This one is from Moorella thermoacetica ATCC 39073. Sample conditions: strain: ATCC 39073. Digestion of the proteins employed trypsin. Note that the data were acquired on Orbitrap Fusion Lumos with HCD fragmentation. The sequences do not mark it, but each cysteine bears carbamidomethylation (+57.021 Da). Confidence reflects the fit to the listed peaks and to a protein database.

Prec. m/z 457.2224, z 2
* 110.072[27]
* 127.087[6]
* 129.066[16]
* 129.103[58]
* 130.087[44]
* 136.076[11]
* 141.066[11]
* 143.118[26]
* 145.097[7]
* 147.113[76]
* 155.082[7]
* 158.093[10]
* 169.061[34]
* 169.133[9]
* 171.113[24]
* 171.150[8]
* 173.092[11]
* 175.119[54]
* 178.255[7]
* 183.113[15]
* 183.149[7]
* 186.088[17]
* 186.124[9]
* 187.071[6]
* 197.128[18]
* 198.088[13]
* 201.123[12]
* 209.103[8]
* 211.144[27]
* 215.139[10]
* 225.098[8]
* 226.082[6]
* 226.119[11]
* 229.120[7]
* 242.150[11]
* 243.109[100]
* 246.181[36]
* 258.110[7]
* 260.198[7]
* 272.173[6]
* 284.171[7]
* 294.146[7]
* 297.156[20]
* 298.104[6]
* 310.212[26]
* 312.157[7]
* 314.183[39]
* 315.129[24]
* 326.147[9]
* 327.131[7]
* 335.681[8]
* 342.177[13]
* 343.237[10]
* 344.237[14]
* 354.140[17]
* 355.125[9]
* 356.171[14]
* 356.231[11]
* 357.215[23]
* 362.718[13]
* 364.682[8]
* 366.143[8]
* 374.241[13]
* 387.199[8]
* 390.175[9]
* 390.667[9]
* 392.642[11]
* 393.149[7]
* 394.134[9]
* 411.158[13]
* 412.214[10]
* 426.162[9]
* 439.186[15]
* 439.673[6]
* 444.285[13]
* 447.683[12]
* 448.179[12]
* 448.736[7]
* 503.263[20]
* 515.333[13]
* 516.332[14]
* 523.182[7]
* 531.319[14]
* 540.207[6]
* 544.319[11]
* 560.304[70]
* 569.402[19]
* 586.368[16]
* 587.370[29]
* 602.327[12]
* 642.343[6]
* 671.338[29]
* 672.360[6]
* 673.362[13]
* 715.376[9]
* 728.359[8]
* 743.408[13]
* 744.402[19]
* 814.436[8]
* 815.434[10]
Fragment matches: 129.103 -> y1-H2O; 130.087 -> y1-NH3; 141.066 -> a2; 147.113 -> y1; 169.061 -> b2; 198.088 -> a3; 226.082 -> b3; 243.109 -> internal GGQ; 246.181 -> y2; 315.129 -> internal QGE; 326.147 -> a4; 335.681 -> y6-H2O++; 354.140 -> b4; 356.231 -> y3-H2O; 357.215 -> y3-NH3; 364.682 -> y7-NH3++; 374.241 -> y3; 393.149 -> b5-H2O; 394.134 -> b5-NH3; 411.158 -> b5; 523.182 -> b6-NH3; 540.207 -> b6; 560.304 -> y5; 671.338 -> y6-NH3; 728.359 -> y7-NH3
Matches:
1. [-17.0265]-QGGQGEQVK (prob. 0.99)
Chemical formula: C37H60N12O15
Calculated monoisotopic mass: 912.4301 Da
Precursor error: +0.2 ppm
Share of listed intensity explained: 40%
Backbone bonds with an ion: 7 of 8
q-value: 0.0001
Order taken from the database: Q1-G2
Apparently also in the isolation window: VAAAVAGAER, charge 2, m/z 457.76; its peaks: 171.113 -> b2; 175.119 -> y1; 242.150 -> b3; 602.327 -> y6; 673.362 -> y7; 744.402 -> y8; 815.434 -> y9